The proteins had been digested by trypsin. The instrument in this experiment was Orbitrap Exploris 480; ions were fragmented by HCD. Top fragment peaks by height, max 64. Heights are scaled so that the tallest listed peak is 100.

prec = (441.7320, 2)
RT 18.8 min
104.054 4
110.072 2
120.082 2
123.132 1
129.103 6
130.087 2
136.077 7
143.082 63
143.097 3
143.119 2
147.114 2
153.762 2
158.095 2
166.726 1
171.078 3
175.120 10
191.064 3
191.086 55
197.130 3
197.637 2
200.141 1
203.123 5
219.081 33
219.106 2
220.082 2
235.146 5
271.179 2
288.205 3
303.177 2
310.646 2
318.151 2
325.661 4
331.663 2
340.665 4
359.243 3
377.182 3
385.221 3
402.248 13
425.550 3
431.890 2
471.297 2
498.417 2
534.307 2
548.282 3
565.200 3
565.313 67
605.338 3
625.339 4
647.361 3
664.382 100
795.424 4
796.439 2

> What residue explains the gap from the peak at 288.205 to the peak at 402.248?
Difference 114.043, in line with asparagine (N) (residue mass 114.043).

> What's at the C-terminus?
Arginine (R)

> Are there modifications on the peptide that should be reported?
No, none.

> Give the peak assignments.
imm M	104.054
imm Y	136.077
y1-NH3	158.095
y1	175.120
a2	191.086
b2	219.081
b2 isotope	220.082
y2-NH3	271.179
y2	288.205
b3	318.151
int. VYN	377.182
y3-NH3	385.221
y3	402.248
y4-NH3	548.282
y4	565.313
y5-NH3	647.361
y5	664.382
y6	795.424

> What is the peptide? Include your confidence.
1. SMVYNLR, confident, 99%

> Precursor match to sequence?
A theoretical m/z of 441.7287 puts the error at +7.4 ppm.